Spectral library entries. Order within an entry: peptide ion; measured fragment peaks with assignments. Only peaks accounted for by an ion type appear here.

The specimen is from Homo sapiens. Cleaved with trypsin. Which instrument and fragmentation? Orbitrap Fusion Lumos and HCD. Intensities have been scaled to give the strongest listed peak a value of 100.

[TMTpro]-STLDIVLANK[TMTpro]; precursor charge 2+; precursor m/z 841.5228
mass=305.214;height=18 <whole tag> / mass=364.251;height=3 <a1> / mass=392.246;height=20 <b1> / mass=451.320;height=32 <y1> / mass=493.295;height=16 <b2> / mass=548.338;height=4 <y2-NH3> / mass=565.363;height=38 <y2> / mass=578.384;height=5 <a3> / mass=606.379;height=15 <b3> / mass=636.400;height=47 <y3> /
mass=721.406;height=100 <b4> / mass=749.485;height=54 <y4> / mass=806.497;height=5 <a5> / mass=832.516;height=12 <prec-H2O++> / mass=833.009;height=15 <prec-NH3++> / mass=834.490;height=64 <b5> / mass=848.554;height=30 <y5> / mass=905.564;height=7 <a6> / mass=915.545;height=3 <b6-H2O> / mass=933.559;height=83 <b6> /
mass=961.638;height=27 <y6> / mass=1018.649;height=3 <a7> / mass=1046.643;height=55 <b7> / mass=1076.665;height=16 <y7> / mass=1117.680;height=31 <b8> / mass=1189.749;height=8 <y8> / mass=1231.725;height=12 <b9> / mass=1290.797;height=8 <y9>
Assignment confidence: 99%